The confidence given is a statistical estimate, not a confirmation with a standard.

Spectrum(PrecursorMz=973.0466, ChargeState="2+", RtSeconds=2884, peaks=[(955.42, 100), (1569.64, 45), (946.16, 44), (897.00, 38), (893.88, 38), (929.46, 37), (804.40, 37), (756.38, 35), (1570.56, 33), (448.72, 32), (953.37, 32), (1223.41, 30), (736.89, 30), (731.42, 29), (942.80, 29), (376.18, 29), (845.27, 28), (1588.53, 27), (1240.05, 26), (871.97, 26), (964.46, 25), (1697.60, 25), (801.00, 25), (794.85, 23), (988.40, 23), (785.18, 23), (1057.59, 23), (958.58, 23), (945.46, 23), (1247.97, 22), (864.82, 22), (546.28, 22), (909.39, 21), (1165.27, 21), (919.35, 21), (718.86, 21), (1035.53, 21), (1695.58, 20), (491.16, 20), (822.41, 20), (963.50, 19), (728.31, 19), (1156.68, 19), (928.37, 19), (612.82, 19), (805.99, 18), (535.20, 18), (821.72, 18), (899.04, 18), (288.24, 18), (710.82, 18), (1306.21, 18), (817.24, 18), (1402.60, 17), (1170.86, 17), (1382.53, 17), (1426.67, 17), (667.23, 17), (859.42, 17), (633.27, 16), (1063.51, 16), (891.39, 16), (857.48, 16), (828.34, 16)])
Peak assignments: 376.18: y1, 731.42: y4, 859.42: y5, 958.58: y6, 1057.59: y7, 1402.60: y11, 1569.64: b13, 1570.56: b13 M+1
Potential peptides:
1. [TMT6plex]-QGQSNSGVVQVQQK[TMT6plex] - moderate, 75%
2. other - very low, 25%
Neutral mass: 1944.079 Da

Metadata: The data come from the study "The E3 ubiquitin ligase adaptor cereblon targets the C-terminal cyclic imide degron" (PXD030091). The study's record names Homo sapiens and Bos taurus. The sample: strain: HEK293T; material: cells. The proteins underwent trypsin digestion. Acquired on Orbitrap Fusion Lumos with CID. The fragment scans are low resolution (about ±0.5 m/z).